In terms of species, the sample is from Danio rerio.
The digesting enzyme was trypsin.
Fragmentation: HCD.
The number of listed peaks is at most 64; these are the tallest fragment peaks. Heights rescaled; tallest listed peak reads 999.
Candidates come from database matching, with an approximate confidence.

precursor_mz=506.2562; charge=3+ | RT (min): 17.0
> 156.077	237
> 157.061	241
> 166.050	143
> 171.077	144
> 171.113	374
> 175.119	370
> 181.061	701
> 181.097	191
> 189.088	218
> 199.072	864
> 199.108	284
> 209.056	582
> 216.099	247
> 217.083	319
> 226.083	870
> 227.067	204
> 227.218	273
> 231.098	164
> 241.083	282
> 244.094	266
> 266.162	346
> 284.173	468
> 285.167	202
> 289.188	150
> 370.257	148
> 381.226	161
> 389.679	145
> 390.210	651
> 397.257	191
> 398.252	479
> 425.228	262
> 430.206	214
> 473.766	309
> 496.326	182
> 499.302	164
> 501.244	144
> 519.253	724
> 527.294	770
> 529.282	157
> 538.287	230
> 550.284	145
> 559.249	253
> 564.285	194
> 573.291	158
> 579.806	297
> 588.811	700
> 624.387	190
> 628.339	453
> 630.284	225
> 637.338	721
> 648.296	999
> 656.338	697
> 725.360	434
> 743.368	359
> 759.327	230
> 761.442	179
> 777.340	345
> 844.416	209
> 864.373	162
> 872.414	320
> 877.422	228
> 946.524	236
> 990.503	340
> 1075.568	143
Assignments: 226.083 = b2-H2O, 637.338 = y11 2+, 588.811 = y10 2+, 284.173 = y2, 628.339 = y11-H2O 2+, 266.162 = y2-H2O, 473.766 = y8 2+, 579.806 = y10-H2O 2+, 244.094 = b2, 425.228 = y11 3+, 216.099 = a2, 946.524 = y8, 538.287 = y9 2+, 227.067 = b2-NH3, 397.257 = y3, 624.387 = y5, 496.326 = y4, 761.442 = y6, 381.226 = y6 2+, 529.282 = y9-H2O 2+, 1075.568 = y9
Candidates: {"ENPTEANHQVLHK": "99%"}
Monoisotopic mass: 1515.7430 Da | Matched intensity: 32% | Bond coverage: 9 of 12 | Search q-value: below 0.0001 | Protein match: Importin-4 isoform X1 (ipo4, A0AC58IRC5) | Position in protein: 748-760 | Stretches of unproven order: E1-N2, A6-N7, H12-K13
Likely co-fragmented peptide: RQLEESEEESQR, 3+, precursor 507.24. Ions: 175.119 = y1, 285.167 = b2, 390.210 = y3, 398.252 = b3, 519.253 = y4, 527.294 = b4, 648.296 = y5, 656.338 = b5, 743.368 = b6, 777.340 = y6, 864.373 = y7, 872.414 = b7